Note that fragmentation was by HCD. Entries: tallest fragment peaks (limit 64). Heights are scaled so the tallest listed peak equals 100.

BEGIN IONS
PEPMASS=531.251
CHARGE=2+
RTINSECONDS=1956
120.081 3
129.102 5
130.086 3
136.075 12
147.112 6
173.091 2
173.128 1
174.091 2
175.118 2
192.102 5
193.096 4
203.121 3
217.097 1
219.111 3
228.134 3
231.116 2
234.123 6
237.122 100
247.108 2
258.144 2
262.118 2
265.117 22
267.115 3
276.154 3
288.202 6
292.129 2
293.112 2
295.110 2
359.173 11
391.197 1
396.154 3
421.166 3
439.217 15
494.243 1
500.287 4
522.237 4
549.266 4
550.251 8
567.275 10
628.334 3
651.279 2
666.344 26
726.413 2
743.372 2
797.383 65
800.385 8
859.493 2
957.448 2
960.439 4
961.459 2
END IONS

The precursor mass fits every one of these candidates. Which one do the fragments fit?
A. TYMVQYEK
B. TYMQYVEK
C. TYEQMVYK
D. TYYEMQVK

A = TYMVQYEK. For the b and y ions, the match counts are 9 for A, 7 for B, 4 for C and 4 for D.

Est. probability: 99%
Annotation: {"147.112": "y1", "276.154": "y2", "439.217": "y3", "567.275": "y4", "666.344": "y5", "797.383": "y6", "960.439": "y7", "265.117": "b2", "396.154": "b3", "129.102": "y1-H2O", "130.086": "y1-NH3", "258.144": "y2-H2O", "549.266": "y4-H2O", "550.251": "y4-NH3", "247.108": "b2-H2O", "237.122": "a2", "203.121": "int(MV-CO)", "228.134": "int(VQ)", "231.116": "int(MV)", "267.115": "int(YM-CO)", "292.129": "int(QY)", "293.112": "int(YE)", "295.110": "int(YM)", "359.173": "int(MVQ)", "391.197": "int(VQY)", "522.237": "int(YMVQ)", "136.075": "immonium Y"}